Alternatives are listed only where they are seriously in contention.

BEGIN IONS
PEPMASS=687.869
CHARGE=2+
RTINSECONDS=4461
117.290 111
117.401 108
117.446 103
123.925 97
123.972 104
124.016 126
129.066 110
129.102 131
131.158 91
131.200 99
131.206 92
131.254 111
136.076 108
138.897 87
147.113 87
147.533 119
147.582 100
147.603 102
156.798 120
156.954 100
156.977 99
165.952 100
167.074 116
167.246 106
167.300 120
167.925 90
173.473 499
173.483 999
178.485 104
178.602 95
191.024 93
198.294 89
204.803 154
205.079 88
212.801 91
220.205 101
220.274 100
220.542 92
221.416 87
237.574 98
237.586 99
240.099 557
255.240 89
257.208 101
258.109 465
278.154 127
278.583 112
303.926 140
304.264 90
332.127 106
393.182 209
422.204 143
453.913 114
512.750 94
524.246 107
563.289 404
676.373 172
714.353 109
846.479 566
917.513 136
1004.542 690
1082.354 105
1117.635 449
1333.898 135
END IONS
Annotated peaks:
y1-H2O: 129.102
y1: 147.113
b2-H2O: 240.099
b2: 258.109
y2: 278.154
y3: 393.182
y5: 563.289
y6: 676.373
y8: 846.479
y9: 917.513
y10: 1004.542
y11: 1117.635
Possible sequences:
1. EQLSAGLIGIDMK, 99%
Chemical formula: C59H103N15O20S
Explained intensity: 37%
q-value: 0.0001
Order not fixed by the main ion series: E1-Q2, G6-L7, G9-I10

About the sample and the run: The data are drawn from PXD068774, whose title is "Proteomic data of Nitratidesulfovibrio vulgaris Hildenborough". The sample was sourced from Nitratidesulfovibrio vulgaris str. Hildenborough. Cell pellets freeze-thaw lysed, deoxycholate, DTT/IAA, in-solution trypsin digestion, BSA spike, C18 ziptip desalting; nanoLC C18 120-min gradient, Orbitrap Fusion positive mode, CID MS2 in ion trap, label-free. Recorded for this sample: strain: Hildenborough DSM 644; material: whole cell pellet; treatment: no sulfamethoxazole; dose: 0 µM; medium: hydrogen, acetate, sulfate; time: day 31, late stationary phase; extract: tryptic digest of crude extract. Protein digestion was performed with trypsin. Acquired on Orbitrap Fusion with HCD.